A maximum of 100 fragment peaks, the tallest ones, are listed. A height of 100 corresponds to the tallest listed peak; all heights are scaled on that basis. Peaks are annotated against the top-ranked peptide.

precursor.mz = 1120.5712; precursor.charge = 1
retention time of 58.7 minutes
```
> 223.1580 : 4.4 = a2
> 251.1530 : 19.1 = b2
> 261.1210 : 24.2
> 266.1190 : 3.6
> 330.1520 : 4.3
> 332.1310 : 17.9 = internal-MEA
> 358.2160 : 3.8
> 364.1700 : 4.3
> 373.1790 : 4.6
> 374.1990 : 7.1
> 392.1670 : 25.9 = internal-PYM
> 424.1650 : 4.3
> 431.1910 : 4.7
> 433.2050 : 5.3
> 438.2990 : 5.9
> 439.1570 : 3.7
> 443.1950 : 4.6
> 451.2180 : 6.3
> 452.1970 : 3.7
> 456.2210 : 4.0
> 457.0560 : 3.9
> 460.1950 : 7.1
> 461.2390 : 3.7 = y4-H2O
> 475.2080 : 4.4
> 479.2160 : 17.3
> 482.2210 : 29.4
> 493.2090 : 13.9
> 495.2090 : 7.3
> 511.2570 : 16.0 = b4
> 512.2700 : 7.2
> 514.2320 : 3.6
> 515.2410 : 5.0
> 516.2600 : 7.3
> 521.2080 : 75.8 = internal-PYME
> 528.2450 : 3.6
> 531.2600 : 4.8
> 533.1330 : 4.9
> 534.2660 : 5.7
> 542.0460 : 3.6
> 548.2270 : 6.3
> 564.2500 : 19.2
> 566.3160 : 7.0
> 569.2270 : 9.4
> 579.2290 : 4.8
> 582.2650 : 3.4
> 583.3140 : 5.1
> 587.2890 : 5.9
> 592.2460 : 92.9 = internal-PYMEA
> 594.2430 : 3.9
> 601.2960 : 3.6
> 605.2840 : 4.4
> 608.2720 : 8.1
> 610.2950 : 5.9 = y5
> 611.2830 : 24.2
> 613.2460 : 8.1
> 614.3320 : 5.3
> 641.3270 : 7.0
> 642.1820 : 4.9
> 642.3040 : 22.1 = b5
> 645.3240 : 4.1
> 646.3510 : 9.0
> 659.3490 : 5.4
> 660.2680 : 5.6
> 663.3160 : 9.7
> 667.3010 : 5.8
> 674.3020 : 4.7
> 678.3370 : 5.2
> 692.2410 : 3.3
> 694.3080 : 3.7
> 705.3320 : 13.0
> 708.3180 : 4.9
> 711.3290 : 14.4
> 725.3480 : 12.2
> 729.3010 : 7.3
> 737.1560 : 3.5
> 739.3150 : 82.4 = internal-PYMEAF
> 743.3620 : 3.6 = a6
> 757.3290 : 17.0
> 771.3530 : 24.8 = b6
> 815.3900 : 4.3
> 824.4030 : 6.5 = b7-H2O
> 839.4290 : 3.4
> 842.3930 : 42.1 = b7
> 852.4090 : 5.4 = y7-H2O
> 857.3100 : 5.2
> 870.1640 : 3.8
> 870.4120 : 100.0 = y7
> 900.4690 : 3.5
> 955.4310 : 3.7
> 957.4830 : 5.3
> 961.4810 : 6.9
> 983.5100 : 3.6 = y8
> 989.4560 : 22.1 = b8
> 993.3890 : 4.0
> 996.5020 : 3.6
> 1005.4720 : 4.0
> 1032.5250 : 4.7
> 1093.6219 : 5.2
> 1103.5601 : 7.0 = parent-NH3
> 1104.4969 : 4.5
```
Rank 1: HLPYMEAFI
Confidence: 99%
Modifications: none
Calculated monoisotopic mass: 1119.5423 Da
Mass error: +19.3 ppm
Intensity explained: 52%
Protein: Cytochrome P450 1A1 (CYP1A1, P04798)
Location: 364-372
Measured neutral mass: 1119.564 Da
Stretches of unproven order: P3-Y4

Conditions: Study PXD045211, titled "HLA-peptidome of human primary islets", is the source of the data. The origin of the sample is Homo sapiens. The sample: material: pancreatic islets; clinical group: non-diabetic donor; treatment: none (untreated); extract: HLA class I-bound peptides (W6/32 immunoprecipitation). Proteolytic digestion was not part of the sample preparation. Mass spectrometer: timsTOF SCP.